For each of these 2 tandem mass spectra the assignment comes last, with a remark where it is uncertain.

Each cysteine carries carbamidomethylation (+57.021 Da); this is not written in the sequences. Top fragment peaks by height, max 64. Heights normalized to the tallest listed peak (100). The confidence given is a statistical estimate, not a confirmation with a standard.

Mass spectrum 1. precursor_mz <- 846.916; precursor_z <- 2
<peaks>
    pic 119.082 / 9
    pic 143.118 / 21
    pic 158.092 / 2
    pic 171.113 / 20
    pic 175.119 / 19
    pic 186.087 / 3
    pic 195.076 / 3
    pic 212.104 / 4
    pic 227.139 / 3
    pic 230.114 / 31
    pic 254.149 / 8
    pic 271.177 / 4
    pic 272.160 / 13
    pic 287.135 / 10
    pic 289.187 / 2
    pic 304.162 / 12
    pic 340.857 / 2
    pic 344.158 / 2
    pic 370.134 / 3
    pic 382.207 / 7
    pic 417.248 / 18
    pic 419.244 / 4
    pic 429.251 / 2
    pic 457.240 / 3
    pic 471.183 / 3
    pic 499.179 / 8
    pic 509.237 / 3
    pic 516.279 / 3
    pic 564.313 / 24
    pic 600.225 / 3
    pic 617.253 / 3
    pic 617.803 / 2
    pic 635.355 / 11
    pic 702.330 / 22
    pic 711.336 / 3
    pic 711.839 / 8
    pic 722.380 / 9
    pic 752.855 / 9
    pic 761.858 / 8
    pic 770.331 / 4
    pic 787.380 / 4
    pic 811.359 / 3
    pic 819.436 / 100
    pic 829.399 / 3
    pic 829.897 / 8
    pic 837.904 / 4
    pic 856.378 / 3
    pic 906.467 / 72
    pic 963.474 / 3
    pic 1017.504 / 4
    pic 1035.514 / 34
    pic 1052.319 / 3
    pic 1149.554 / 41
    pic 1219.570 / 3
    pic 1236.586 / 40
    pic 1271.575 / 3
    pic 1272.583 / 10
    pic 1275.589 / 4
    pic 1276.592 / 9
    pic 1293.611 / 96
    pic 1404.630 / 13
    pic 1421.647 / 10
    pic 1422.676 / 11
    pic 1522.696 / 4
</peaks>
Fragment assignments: 175.119: y1 +R, 304.162: y2 +E, 417.248: y3 +L, 564.313: y4 +F, 635.355: y5 +A, 722.380: y6 +S, 819.436: y7 +P, 906.467: y8 +S, 1035.514: y9 +E, 1149.554: y10 +N, 1236.586: y11 +S, 1293.611: y12 +G, 1421.647: y13 +Q, 711.336: y13^2+, 1522.696: y14 +T, 761.858: y14^2+, 171.113: b2 +GI, 272.160: b3 +T, 457.240: b5 +QG, 1276.592: b13, 158.092: y1-NH3, 287.135: y2-NH3, 1017.504: y9-H2O, 1219.570: y11-NH3, 1275.589: y12-H2O, 1404.630: y13-NH3, 702.330: y13-H2O^2+, 752.855: y14-H2O^2+, 254.149: b3-H2O, 382.207: b4-H2O, 770.331: b8-NH3, 856.378: b9-H2O, 143.118: a2, 837.904: parent-H2O^2+, 186.087: internal-QG, 212.104: internal-TQ-H2O, 230.114: internal-TQ, 516.279: internal-PSAFL
Shortlist:
1. GITQGSNESPSAFLER (0.75)
2. another sequence or form (0.25)
Measured neutral mass: 1691.817 Da

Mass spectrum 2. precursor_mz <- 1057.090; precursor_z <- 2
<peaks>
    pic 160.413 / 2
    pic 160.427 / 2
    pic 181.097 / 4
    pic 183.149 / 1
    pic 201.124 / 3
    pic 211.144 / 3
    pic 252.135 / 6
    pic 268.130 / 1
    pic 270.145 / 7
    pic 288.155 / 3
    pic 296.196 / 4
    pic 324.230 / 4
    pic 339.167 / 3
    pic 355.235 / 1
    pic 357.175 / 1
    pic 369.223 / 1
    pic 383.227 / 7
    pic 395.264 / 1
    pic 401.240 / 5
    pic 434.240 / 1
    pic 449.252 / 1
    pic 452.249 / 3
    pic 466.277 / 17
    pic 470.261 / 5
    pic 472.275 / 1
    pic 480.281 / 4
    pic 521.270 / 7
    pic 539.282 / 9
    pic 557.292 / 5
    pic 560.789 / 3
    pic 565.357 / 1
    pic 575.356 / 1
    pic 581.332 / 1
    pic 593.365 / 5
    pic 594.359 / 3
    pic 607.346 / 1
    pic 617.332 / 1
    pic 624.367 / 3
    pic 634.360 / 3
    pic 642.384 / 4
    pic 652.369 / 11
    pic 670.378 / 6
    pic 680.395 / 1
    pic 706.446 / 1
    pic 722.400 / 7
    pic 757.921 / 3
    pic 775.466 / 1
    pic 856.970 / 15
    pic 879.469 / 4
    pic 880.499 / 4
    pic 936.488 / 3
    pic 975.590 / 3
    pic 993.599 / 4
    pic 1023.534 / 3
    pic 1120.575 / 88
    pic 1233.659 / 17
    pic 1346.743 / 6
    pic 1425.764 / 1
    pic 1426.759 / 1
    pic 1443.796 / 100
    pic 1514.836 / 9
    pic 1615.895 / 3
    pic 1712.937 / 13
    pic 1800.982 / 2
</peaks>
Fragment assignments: 369.223: y3 +PPR, 466.277: y4 +P, 879.469: y8, 936.488: y9 +G, 1120.575: y11 +PS, 560.789: y11^2+, 1233.659: y12 +L, 617.332: y12^2+, 1346.743: y13 +I, 1443.796: y14 +P, 722.400: y14^2+, 1514.836: y15 +A, 757.921: y15^2+, 1615.895: y16 +T, 1712.937: y17 +P, 856.970: y17^2+, 201.124: b2 +LS, 401.240: b4 +LS, 670.378: b7 +PTA, 993.599: b10 +PIL, 449.252: y4-NH3, 1426.759: y14-NH3, 296.196: b3-H2O, 383.227: b4-H2O, 480.281: b5-H2O, 581.332: b6-H2O, 652.369: b7-H2O, 975.590: b10-H2O, 642.384: a7, 183.149: internal-PI-CO, 211.144: internal-PI, 252.135: internal-PTA-H2O, 270.145: internal-PTA, 288.155: internal-SLS, 324.230: internal-PIL, 339.167: internal-PSGP, 357.175: internal-SPTA, 395.264: internal-APIL, 593.365: internal-PTAPIL
Shortlist:
1. LSLSPTAPILPSGPSTQPPPR (0.75)
2. another sequence or form (0.25)
Measured neutral mass: 2112.165 Da

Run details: The sample material stems from Mus musculus. Lysis in 100 mM sodium carbonate; 20,000 g pellet as membrane fraction solubilised in RIPA; FASP digestion with trypsin/LysC; nano-LC C18 EASY-Spray column on Q Exactive, label-free (LFQ). Conditions of this sample: strain: MC38; tumor type: colorectal cancer; extract: membrane-enriched fraction. Protein digestion was performed with trypsin. Data were collected with HCD fragmentation on Q Exactive.